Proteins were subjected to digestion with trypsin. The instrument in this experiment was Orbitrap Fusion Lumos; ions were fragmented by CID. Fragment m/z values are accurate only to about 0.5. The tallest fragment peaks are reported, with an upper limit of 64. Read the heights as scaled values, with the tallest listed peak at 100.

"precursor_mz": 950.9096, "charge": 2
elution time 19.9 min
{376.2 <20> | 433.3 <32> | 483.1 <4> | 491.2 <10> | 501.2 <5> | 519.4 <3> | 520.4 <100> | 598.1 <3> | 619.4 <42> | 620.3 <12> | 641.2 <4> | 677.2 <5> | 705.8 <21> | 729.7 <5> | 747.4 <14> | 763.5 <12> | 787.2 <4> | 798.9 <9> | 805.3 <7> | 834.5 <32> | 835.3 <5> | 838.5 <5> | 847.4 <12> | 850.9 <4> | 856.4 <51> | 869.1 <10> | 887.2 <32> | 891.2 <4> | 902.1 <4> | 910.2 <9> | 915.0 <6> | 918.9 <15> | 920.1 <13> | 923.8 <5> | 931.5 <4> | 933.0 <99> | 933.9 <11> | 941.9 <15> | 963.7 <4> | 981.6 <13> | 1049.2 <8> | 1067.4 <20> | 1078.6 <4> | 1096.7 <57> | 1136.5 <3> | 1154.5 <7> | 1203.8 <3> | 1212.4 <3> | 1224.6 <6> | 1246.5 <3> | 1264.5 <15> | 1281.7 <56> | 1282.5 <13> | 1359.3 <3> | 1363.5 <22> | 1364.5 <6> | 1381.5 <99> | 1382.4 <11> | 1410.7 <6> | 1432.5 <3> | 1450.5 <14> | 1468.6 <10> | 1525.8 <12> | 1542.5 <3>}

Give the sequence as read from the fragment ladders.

For precursor m/z 950.9096 and charge 2+: neutral mass 1899.805 Da.

y ions: C-terminus first, starting mass water plus a proton (19.018):
y2 433.3: +414.3 = a gap that may be G + K(+229.16) (this step gives no order)
y3 520.4: +87.1 = S
y4 619.4: +99.0 = V
y5 747.4: +128.0 = Q
y6 834.5: +87.1 = S
y7 981.6: +147.1 = a mass that would fit F, or M(+15.99)
y8 1096.7: +115.1 = D
y9 1224.6: +127.9 = Q
y10 1281.7: +57.1 = G
y11 1410.7: +129.0 = E
y12 1525.8: +115.1 = D
End of the y ladder to MH+: 375.0 = unidentified residues

Start at 1.007 (a proton) and follow the b series from the N-terminus:
b(n) 376.2: +375.2 = unidentified residues
b(n) 491.2: +115.0 = D
b(n) 677.2: +186.0 = a gap that may be W, or A + D, or E + G, or S + V (this step gives no order)
b(n) 805.3: +128.1 = Q
b(n) 1067.4: +262.1 = a gap that may be D + F, or D + M(+15.99), or M + M, or V + Y (this step gives no order)
b(n) 1154.5: +87.1 = S
b(n) 1282.5: +128.0 = Q
b(n) 1381.5: +99.0 = V
b(n) 1468.6: +87.1 = S
The last b ion falls 414.2 short of MH+ minus water, which corresponds to a gap that may be G + K(+229.16) (this step gives no order)

Result: [375.2]DEGQD[147.1]SQVS[414.3], incomplete where a mass is shown.

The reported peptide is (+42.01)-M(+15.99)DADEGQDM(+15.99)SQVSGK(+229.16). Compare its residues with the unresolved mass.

(+42.01)-M(+15.99)DA accounts for the 375.2 gap (calc. 375.110).
M(+15.99) accounts for the 147.1 gap (calc. 147.035).
GK(+229.16) accounts for the 414.3 gap (calc. 414.279).
Calculated mass 1899.803 Da; observed 1899.805 Da.

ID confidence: secure
Explained peaks: 433.3 y2 | 520.4 y3 | 619.4 y4 | 747.4 y5 | 834.5 y6 | 981.6 y7 | 1096.7 y8 | 1224.6 y9 | 1281.7 y10 | 1410.7 y11 | 705.8 y11^2+ | 1525.8 y12 | 763.5 y12^2+ | 798.9 y13^2+ | 856.4 y14^2+ | 376.2 b3 | 491.2 b4 | 677.2 b6 | 805.3 b7 | 1067.4 b9 | 1154.5 b10 | 1282.5 b11 | 1381.5 b12 | 1468.6 b13 | 963.7 y7-H2O | 1078.6 y8-H2O | 847.4 y14-H2O^2+ | 787.2 b7-H2O | 1136.5 b10-H2O | 1264.5 b11-H2O | 1363.5 b12-H2O | 1450.5 b13-H2O | 941.9 precursor-H2O^2+ | 1382.4 b12 isotope